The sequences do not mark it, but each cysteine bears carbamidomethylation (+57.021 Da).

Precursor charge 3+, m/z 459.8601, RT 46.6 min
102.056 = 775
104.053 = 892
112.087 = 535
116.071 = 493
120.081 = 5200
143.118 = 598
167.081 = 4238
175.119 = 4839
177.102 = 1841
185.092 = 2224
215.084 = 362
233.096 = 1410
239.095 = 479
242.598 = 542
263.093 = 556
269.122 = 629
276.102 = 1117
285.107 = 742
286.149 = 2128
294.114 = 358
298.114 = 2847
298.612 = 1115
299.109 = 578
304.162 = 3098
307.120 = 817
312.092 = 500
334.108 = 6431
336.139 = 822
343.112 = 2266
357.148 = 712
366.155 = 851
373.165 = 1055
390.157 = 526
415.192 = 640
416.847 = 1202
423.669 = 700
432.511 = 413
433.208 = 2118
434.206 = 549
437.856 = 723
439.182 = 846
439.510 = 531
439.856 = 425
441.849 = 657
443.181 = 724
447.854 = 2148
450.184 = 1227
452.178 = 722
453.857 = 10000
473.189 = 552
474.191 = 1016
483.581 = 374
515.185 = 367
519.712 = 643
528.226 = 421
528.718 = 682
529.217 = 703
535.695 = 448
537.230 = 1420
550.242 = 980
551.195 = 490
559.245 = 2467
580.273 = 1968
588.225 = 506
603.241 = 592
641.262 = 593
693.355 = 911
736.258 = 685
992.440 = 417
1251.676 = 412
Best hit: EMGLTDLFEER plus a calcium ion in place of two protons (+37.947 Da), site not determined [fairly high, 90%]
Taxon: Salmo salar
Ions assigned: y1 at 175.119, y2 at 304.162, y3 at 433.208, y4 at 580.273, y5 at 693.355, y6²⁺ at 423.669, y7²⁺ at 474.191, y9²⁺ at 559.245, y9³⁺ at 373.165, y10³⁺ at 416.847, y2-H2O at 286.149, y3-H2O at 415.192, y9-H2O²⁺ at 550.242, a1 at 102.056, a2 at 233.096, p-H2O³⁺ at 453.857, internal TD(+37.95)LF at 515.185, imm M at 104.053, imm R-NH3 at 112.087, imm F at 120.081

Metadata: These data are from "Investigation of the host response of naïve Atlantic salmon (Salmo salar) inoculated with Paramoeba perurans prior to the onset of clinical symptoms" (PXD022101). Species: Salmo salar. Serum diluted in Tris/SDS buffer, reduced with DTT, FASP clean-up, iodoacetamide alkylation, trypsin digestion, C18 StageTip desalting; 60 min C18 nanoLC gradient, Q Exactive data-dependent top-12 HCD, label-free. Experimental condition: material: blood serum. The protease here was trypsin. Recorded with HCD fragmentation (instrument: Q Exactive).